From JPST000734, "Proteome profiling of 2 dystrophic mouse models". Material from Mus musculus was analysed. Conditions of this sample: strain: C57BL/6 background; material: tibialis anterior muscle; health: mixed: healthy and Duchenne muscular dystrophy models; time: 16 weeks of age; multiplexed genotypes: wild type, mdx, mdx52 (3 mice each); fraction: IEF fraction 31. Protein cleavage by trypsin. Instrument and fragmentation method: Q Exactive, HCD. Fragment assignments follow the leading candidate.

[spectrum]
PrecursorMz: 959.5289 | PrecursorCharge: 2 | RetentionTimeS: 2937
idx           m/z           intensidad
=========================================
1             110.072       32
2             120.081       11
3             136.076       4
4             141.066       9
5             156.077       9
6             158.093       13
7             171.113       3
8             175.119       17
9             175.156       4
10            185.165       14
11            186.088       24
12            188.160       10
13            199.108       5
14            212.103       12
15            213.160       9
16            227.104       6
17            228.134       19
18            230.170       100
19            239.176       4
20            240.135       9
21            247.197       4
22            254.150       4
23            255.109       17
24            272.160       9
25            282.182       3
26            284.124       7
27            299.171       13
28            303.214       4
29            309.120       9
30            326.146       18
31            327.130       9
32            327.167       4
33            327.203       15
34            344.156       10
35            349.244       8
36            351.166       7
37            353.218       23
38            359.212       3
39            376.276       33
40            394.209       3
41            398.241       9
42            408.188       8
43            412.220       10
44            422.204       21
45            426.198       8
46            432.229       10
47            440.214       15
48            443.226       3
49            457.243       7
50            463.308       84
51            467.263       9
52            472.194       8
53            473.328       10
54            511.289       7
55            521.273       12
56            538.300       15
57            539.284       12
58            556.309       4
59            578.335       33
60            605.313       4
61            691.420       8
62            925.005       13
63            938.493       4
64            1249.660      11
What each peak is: 230.170 intact tag, 463.308 y2, 376.276 y1, 578.335 y3, 538.300 b6-H2O, 327.203 b3, 185.165 a2, 299.171 int LNA, 539.284 b6-NH3, 120.081 immonium F, 1249.660 y9, 344.156 int NASA, 398.241 b4, 467.263 b5-H2O, 272.160 int SAI, 213.160 b2, 691.420 y4, 284.124 int PEG, 254.150 int SAI-H2O, 556.309 b6, 282.182 int AIP
Peptide: VLNASAIPEGQFIDSK[+229.1629], confident
Mass error: +1.2 ppm; Matched intensity: 49%